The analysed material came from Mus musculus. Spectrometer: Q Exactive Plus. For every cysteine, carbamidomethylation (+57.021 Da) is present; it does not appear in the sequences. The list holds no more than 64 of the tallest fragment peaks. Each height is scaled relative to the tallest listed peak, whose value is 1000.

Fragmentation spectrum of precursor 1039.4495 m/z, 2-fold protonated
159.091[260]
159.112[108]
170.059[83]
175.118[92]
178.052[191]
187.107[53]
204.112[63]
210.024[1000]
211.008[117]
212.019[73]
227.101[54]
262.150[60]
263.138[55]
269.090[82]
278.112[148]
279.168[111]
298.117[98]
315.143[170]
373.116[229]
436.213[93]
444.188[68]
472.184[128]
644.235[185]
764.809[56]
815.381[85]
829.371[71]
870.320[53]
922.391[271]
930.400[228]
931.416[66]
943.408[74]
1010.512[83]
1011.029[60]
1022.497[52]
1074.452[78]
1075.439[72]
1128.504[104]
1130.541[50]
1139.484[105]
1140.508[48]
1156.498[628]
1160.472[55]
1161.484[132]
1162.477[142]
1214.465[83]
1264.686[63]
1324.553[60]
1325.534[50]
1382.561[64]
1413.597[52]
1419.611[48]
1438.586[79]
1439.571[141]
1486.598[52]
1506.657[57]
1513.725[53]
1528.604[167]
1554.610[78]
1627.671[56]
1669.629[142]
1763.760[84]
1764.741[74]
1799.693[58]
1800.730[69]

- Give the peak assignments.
  279.168: y2 +FL
922.391: y8
1419.611: y12
1506.657: y13 +S
1763.760: y15 +EQ
315.143: b2 +WQ
444.188: b3 +E
815.381: b6 +QSR
930.400: b7 +D
1156.498: b9 +PE
1413.597: b11 +PC
1528.604: b12 +D
764.809: b12^2
1627.671: b13 +V
1799.693: b15 +GD
298.117: b2-17
1139.484: b9-17
1128.504: a9
373.116: internal-PCD
472.184: internal-PCDV
644.235: internal-PCDVGD
159.091: immonium W
931.416: b7 M+1
1764.741: y15 M+1

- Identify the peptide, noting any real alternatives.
  WQEQSRDPEPCDVGDFL
Certainty: 0.99

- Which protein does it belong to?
  Paladin (Pald1, P70261), residues 843 to 859.

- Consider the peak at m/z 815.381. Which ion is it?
  m/z 815.381 represents b6, namely the first 6 residues (WQEQSR), charge 1+.

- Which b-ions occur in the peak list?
  b2, b3, b6, b7, b9, b11, b12, b13 and b15.